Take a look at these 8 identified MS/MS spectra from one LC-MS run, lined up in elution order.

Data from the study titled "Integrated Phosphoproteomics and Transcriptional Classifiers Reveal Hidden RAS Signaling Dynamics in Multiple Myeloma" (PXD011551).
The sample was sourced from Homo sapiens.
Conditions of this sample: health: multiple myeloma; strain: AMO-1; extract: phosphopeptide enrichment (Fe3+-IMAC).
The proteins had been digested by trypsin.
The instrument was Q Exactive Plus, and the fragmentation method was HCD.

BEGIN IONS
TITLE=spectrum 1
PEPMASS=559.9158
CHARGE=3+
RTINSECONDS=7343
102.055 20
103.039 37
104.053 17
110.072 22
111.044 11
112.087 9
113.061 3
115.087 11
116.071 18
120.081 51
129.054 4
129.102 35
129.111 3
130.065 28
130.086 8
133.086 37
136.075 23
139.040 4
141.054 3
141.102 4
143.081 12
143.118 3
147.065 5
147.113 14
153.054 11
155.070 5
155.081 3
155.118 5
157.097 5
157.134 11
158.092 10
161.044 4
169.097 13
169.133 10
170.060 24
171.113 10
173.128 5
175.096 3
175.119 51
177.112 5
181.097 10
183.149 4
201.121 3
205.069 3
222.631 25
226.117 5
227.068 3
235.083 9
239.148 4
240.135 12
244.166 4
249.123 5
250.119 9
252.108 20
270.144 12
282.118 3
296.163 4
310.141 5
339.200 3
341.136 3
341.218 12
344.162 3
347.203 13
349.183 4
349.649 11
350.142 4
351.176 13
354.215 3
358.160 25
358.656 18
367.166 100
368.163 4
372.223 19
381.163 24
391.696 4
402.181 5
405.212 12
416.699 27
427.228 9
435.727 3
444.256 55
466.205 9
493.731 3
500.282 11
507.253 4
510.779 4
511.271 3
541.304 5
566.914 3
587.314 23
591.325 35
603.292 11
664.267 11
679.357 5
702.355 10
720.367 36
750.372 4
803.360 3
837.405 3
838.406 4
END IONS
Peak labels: y1 +R 175.119, y3 +AT 347.203, y4 +P 444.256, y4^2 222.631, y5 +F 591.325, y5^2 296.163, y6 +E 720.367, b2 +NH 252.108, b3 +V 351.176, b4 +D 466.205, y1-NH3 158.092, y4-NH3 427.228, y6-H2O 702.355, b2-NH3 235.083, b6-H3PO4 664.267, b7-H3PO4^2 381.163, int(PAT) 270.144, imm(E) 102.055, imm(H) 110.072, imm(R-NH3) 112.087, imm(F) 120.081
Peptide: NHVDES(ph)PVEFPATR
Estimated probability: 99%
Bonds covered: 8 of 13
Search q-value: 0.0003
Protein's organism: Homo sapiens
Precursor neutral mass: 1676.726 Da

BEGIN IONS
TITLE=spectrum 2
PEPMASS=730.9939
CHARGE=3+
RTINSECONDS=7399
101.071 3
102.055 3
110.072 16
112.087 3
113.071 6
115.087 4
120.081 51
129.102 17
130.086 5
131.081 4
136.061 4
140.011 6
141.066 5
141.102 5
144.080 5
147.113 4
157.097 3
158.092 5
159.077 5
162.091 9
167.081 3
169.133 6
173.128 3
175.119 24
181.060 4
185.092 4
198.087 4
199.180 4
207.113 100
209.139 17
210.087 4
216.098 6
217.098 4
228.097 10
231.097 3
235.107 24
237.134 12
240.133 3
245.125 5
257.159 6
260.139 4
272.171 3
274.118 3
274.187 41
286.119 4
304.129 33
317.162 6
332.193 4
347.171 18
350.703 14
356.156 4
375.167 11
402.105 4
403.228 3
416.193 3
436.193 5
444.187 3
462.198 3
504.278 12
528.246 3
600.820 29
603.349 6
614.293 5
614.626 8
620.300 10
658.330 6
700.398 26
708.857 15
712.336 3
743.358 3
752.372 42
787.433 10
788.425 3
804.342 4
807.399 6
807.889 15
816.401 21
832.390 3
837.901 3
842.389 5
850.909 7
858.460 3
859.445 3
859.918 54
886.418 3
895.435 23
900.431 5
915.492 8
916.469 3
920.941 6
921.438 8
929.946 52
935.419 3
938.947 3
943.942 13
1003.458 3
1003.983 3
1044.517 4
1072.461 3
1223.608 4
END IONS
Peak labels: y1 +R 175.119, y2 +V 274.187, y3 +E 403.228, y4 +T 504.278, y5 +V 603.349, y6 +P 700.398, y6^2 350.703, y7 +S 787.433, y8 +A 858.460, y9 +G 915.492, y11^2 +RE 600.820, y12^2 +D 658.330, y13^2 +T 708.857, y14^2 +S 752.372, y15^2 +Q 816.401, y16^2 +S 859.918, y17^2 +A 895.435, b2 +SF 235.107, b3 +S(ph) 402.105, y1-NH3 158.092, y2-NH3 257.159, y15-H2O^2 807.399, y15-NH3^2 807.889, y16-H2O^2 850.909, y18-H3PO4^2 929.946, b2-H2O 217.098, b3-H3PO4 304.129, b4-H3PO4 375.167, b5-H3PO4 462.198, a2 207.113, int(AS-CO) 131.081, int(AS-H2O) 141.066, int(SP-CO) 157.097, int(AS) 159.077, int(SP-H2O) 167.081, int(SP) 185.092, int(SQ-H2O) 198.087, int(SQ) 216.098, int(TE) 231.097, imm(Q) 101.071, imm(E) 102.055, imm(R-NH3) 112.087, imm(F) 120.081
Peptide: SFS(ph)ASQSTDREGASPVTEVR
Estimated probability: 95%
Bonds covered: 17 of 19
Protein's organism: Homo sapiens
Precursor neutral mass: 2189.960 Da

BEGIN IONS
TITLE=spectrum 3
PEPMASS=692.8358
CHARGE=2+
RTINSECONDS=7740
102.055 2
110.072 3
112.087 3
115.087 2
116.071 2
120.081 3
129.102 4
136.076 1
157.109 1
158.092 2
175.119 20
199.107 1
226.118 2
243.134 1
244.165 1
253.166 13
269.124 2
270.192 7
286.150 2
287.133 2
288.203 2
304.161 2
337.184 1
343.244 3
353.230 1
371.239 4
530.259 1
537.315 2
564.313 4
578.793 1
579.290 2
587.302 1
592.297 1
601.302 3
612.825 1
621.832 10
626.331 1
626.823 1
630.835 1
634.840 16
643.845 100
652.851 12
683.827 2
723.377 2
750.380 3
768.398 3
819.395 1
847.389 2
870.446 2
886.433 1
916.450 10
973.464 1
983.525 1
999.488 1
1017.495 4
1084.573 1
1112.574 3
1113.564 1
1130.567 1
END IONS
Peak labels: y1 +R 175.119, y2 +E 304.161, y4 +FL 564.313, y6 +GE 750.380, b2 +IR 270.192, b3 +T 371.239, y1-H2O 157.109, y1-NH3 158.092, y2-H2O 286.150, y2-NH3 287.133, y7-H3PO4 819.395, y8-H3PO4 916.450, y9-H3PO4 1017.495, y10-H3PO4^2 587.302, b2-NH3 253.166, b3-H2O 353.230, b5-H3PO4 537.315, b7-H3PO4 723.377, b8-H3PO4 870.446, b9-H3PO4 983.525, b10-H3PO4 1112.574, a3 343.244, prec-H3PO4^2 643.845, prec-H2O^2 683.827, int(TP) 199.107, int(LE) 243.134, imm(E) 102.055, imm(R-NH3) 112.087, imm(F) 120.081
Peptide: IRTPS(ph)GEFLER
Estimated probability: 98%
Bonds covered: 6 of 10
Protein's organism: Homo sapiens
Precursor neutral mass: 1383.657 Da

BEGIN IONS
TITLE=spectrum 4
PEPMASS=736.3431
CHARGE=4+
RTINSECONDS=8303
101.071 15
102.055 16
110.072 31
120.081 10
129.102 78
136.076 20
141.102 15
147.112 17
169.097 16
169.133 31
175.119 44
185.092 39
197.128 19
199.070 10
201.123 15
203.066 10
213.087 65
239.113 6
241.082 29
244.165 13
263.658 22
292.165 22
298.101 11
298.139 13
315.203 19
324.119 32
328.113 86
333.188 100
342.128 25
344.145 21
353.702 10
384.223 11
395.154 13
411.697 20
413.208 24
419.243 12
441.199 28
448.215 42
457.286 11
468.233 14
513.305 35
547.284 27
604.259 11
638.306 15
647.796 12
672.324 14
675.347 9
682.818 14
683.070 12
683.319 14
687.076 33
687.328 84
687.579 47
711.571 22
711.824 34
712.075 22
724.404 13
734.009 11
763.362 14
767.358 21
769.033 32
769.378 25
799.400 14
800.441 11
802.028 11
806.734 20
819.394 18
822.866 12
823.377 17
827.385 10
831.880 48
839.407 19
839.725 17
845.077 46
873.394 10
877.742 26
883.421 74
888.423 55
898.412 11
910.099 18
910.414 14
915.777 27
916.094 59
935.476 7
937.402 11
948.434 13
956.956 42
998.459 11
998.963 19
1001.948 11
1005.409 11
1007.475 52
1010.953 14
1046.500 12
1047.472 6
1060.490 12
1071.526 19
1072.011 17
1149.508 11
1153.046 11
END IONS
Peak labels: y1 +R 175.119, y3 +SA 333.188, y4 +D 448.215, y5 +V 547.284, y6 +Q 675.347, y8 +GS 819.394, y17^2 937.402, y22^3 839.407, y23^3 +D 877.742, y24^3 +D 916.094, y25^3 +P 948.434, y25^4 711.571, b2 +VP 197.128, y9-H3PO4 888.423, y12-H3PO4 1149.508, y15-H3PO4^2 767.358, y16-H3PO4^2 831.880, y18-H3PO4^2 956.956, y19-H3PO4^2 1007.475, y19-H2O^2 1047.472, y20-H3PO4^2 1071.526, y21-H3PO4^2 1153.046, a2 169.133, int(PDD) 328.113, int(DDI) 344.145, int(PDDI) 441.199, int(PDDIY) 604.259, imm(Q) 101.071, imm(E) 102.055, imm(H) 110.072, imm(F) 120.081, imm(Y) 136.076, y25^4+i 711.824, y25^4+2i 712.075
Peptide: VPDDIYKTHLENNRFGGS(ph)GSQVDSAR
Estimated probability: 85%
Next best: VPDDIYKTHLENNRFGGSGS(ph)QVDSAR (prob. 10%)
The fragments leave the site open.
Bonds covered: 11 of 25
Protein's organism: Homo sapiens
Precursor neutral mass: 2941.343 Da

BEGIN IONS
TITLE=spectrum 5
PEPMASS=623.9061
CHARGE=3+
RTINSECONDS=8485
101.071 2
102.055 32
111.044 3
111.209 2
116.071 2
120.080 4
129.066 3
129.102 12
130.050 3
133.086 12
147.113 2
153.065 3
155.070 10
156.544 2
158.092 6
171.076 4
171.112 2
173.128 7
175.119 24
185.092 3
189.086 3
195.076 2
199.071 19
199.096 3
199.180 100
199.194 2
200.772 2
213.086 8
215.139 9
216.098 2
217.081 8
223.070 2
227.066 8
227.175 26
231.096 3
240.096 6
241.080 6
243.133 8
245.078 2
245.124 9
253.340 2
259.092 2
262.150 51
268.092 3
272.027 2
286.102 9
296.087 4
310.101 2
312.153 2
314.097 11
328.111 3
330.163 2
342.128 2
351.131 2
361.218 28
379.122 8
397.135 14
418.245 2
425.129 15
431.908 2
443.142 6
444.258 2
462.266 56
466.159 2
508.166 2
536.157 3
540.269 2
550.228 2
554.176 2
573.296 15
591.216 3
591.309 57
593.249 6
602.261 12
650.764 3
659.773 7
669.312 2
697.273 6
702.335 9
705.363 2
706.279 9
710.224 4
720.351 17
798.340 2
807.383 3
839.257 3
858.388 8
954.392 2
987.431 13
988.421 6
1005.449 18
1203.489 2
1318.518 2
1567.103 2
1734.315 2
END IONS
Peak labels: y1 +R 175.119, y2 +S 262.150, y3 +V 361.218, y4 +T 462.266, y5 +E 591.309, y6 +E 720.351, y7 +S 807.383, b2 +LL 227.175, y1-NH3 158.092, y2-NH3 245.124, y4-H2O 444.258, y5-H2O 573.296, y6-H2O 702.335, y9-H3PO4 1005.449, b5-H3PO4 540.269, b6-H3PO4 669.312, a2 199.180, int(SE-CO) 189.086, int(SE-H2O) 199.071, int(ET-H2O) 213.086, int(LE-CO) 215.139, int(SE) 217.081, int(ED-H2O) 227.066, int(ET) 231.096, int(EE-H2O) 241.080, int(LE) 243.133, int(ED) 245.078, int(EE) 259.092, int(ETV-H2O) 312.153, int(ETV) 330.163, imm(E) 102.055
Peptide: LLEDS(ph)EES(ph)SEETVSR
Estimated probability: 98%
Bonds covered: 8 of 14
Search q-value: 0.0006
Protein's organism: Homo sapiens
Precursor neutral mass: 1868.696 Da

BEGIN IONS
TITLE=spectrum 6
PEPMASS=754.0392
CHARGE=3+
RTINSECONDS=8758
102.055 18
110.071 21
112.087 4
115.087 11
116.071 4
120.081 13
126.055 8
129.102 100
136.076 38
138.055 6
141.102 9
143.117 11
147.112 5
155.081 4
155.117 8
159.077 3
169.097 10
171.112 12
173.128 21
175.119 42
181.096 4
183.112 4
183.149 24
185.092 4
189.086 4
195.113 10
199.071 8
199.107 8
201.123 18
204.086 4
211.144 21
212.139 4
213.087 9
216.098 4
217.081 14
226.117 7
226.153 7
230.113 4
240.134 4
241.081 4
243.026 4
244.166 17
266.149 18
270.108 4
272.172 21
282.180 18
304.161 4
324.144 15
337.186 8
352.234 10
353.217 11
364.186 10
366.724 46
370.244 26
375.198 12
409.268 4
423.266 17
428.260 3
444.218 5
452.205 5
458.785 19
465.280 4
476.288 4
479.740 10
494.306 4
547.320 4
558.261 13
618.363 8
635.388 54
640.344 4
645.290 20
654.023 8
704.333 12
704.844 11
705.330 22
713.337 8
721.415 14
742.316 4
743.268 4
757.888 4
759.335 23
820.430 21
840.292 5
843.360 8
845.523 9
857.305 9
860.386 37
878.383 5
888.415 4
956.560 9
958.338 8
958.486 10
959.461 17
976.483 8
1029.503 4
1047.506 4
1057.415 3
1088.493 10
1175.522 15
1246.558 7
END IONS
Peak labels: y1 +R 175.119, y2 +E 304.161, y3 +A 375.198, y6 +SNS(ph) 743.268, y7 +N 857.305, b2 +GL 171.112, b4 +KA 370.244, b7 +PPA 635.388, b8^2 +P 366.724, b9 +L 845.523, b9^2 423.266, b10^2 +A 458.785, b11^2 +A 494.306, y4-H3PO4 444.218, y5-H3PO4 558.261, y6-H3PO4 645.290, y7-H3PO4 759.335, y7-NH3 840.292, y8-H3PO4 860.386, y9-H3PO4 959.461, y10-H3PO4 1088.493, y11-H3PO4 1175.522, y12-H3PO4 1246.558, b3-NH3 282.180, b3-H2O^2 141.102, b4-H2O 352.234, b4-NH3 353.217, b6-NH3 547.320, b7-NH3 618.363, a2 143.117, int(AS) 159.077, int(AP) 169.097, int(VT-CO) 173.128, int(VT-H2O) 183.112, int(PL-CO) 183.149, int(SE-CO) 189.086, int(PP) 195.113, int(SE-H2O) 199.071, int(VT) 201.123, int(PL) 211.144, int(TN) 216.098, int(SE) 217.081, int(AAS) 230.113, int(APP) 266.149, int(APPA) 337.186, int(PPAPL) 476.288, imm(E) 102.055, imm(R-NH3) 112.087
Peptide: GLKAPPAPLAASEVTNSNS(ph)AER
Estimated probability: 98%
Bonds covered: 12 of 21
Protein's organism: Homo sapiens
Precursor neutral mass: 2259.096 Da

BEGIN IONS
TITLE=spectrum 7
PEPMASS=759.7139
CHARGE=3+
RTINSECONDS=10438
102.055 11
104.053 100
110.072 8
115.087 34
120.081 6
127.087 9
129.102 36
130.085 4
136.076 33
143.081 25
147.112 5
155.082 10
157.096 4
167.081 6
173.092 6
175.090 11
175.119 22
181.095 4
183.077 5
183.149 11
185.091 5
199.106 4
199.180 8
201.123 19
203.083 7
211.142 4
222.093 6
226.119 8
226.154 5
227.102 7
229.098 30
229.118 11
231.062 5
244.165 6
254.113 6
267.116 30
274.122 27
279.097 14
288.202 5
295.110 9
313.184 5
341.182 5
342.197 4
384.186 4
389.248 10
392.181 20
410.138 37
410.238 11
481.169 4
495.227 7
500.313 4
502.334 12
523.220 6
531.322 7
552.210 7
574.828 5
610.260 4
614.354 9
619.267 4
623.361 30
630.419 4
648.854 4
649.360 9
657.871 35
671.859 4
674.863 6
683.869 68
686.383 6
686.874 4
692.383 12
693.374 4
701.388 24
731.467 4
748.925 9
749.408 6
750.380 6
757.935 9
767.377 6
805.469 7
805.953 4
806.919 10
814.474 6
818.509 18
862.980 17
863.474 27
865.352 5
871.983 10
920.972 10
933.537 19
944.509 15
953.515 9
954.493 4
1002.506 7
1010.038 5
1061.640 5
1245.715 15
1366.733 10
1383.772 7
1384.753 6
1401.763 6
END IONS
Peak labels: y1 +R 175.119, y2 +L 288.202, y3 +T 389.248, y4 +L 502.334, y6 +TK 731.467, y7 +S 818.509, y8 +D 933.537, y9 +K 1061.640, y9^2 531.322, y10^2 +S 574.828, y11 +P 1245.715, y11^2 623.361, y13^2 +SS(ph) 750.380, y14^2 +I 806.919, y16^2 +DI 920.972, y17^2 +Y 1002.506, b2 +AA 143.081, b3 +M 274.122, b5 +YD 552.210, y11-H2O^2 614.354, y12-H3PO4^2 657.871, y13-H3PO4 1401.763, y13-H3PO4^2 701.388, y14-H3PO4^2 757.935, y15-H3PO4^2 814.474, y16-H3PO4^2 871.983, y17-H3PO4^2 953.515, a2 115.087, int(PS-CO) 157.096, int(PS-H2O) 167.081, int(AM-CO) 175.090, int(PS) 185.091, int(IS) 201.123, int(AM) 203.083, int(DI) 229.118, int(MY-CO) 267.116, int(YD) 279.097, int(MY) 295.110, int(YDI) 392.181, int(MYD) 410.138, int(MYDI) 523.220, imm(M) 104.053, imm(Y) 136.076
Peptide: AAMYDIISS(ph)PSKDSTKLTLR
Estimated probability: 98%
Bonds covered: 16 of 19
Protein's organism: Homo sapiens
Precursor neutral mass: 2276.120 Da

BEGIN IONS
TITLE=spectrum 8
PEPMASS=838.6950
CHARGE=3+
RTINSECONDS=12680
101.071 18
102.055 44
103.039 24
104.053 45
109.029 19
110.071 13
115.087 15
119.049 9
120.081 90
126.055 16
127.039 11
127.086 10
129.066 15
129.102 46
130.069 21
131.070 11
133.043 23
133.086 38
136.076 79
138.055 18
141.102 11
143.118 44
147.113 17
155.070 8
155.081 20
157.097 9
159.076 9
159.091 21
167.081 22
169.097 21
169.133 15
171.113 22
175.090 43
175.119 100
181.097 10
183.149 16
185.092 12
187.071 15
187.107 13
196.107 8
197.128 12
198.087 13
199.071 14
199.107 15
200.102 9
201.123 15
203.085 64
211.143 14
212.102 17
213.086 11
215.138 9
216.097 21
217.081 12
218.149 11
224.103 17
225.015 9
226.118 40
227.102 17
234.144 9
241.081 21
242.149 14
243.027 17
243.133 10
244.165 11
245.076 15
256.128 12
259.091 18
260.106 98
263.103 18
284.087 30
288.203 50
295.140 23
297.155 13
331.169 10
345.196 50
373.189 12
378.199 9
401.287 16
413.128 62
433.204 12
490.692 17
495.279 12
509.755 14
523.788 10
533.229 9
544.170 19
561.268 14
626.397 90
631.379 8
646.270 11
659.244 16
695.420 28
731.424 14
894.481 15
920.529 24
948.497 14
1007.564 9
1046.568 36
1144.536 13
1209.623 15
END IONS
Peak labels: y1 +R 175.119, y2 +I 288.203, y3 +L 401.287, y5 +PQ 626.397, y8^2 +PQS(ph) 509.755, b2 +MA 203.085, b3 +G 260.106, b4 +I 373.189, y6-H3PO4 695.420, y8-H3PO4 920.529, a2 175.090, a4 345.196, int(AGI) 242.149, imm(Q) 101.071, imm(M) 104.053, imm(F) 120.081, imm(C(cam)) 133.043, imm(Y) 136.076
Peptide: MAGIFDVNTC(cam)YGS(ph)PQS(ph)PQLIR
Estimated probability: 85%
Next best: MAGIFDVNTC(cam)Y(ph)GSPQS(ph)PQLIR (prob. 5%); MAGIFDVNT(ph)C(cam)YGSPQS(ph)PQLIR (prob. 5%)
The fragments leave the site open.
Bonds covered: 8 of 20
Protein's organism: Homo sapiens
Precursor neutral mass: 2513.063 Da